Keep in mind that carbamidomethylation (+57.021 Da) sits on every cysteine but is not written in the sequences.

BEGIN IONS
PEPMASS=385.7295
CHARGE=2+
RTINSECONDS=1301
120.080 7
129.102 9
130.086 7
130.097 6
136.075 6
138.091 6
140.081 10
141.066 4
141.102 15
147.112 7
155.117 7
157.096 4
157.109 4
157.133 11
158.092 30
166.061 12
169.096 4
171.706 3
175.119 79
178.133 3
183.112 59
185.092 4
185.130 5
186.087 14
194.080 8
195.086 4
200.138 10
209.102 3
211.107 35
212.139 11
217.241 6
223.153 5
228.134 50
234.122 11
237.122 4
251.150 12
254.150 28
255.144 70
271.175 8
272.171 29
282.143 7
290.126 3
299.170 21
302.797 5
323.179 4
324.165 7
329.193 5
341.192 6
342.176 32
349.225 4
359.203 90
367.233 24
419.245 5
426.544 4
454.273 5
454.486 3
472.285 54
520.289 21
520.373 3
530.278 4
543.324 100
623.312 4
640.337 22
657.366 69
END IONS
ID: LNAISPR (0.99)
Mass error: -0.2 ppm; Bond coverage: 6 of 6; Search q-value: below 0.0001; Species: Proteus mirabilis; Precursor neutral mass: 769.444 Da; Stretches of unproven order: none
Matched peaks:
ion	m/z
y1	175.119
y2	272.171
y3	359.203
y4	472.285
y5	543.324
y6	657.366
b2	228.134
b3	299.170
y1-H2O	157.109
y1-NH3	158.092
y2-NH3	255.144
y3-H2O	341.192
y3-NH3	342.176
y4-H2O	454.273
y6-NH3	640.337
b2-NH3	211.107
b3-NH3	282.143
a2	200.138
a3	271.175
SP-CO internal	157.096
AI-CO internal	157.133
SP internal	185.092
AI internal	185.130
NA internal	186.087

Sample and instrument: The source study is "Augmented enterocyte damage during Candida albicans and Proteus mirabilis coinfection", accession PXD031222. Species in the dataset: Candida albicans and Proteus mirabilis HI4320. Pellets were bead-beaten in SDS lysis buffer; supernatants were concentrated on C4 SPE. Proteins were reduced, alkylated, acetone-precipitated and digested with trypsin/LysC. Nano-LC on a 50 cm C18 column, positive ESI, Q Exactive HF data-dependent Top15 HCD, label-free. The sample: strain: HI4320; medium: KBM cell culture medium; treatment: none (unconditioned medium); time: 5 h. Peptides were generated by digestion with trypsin. The instrument used was Q Exactive HF.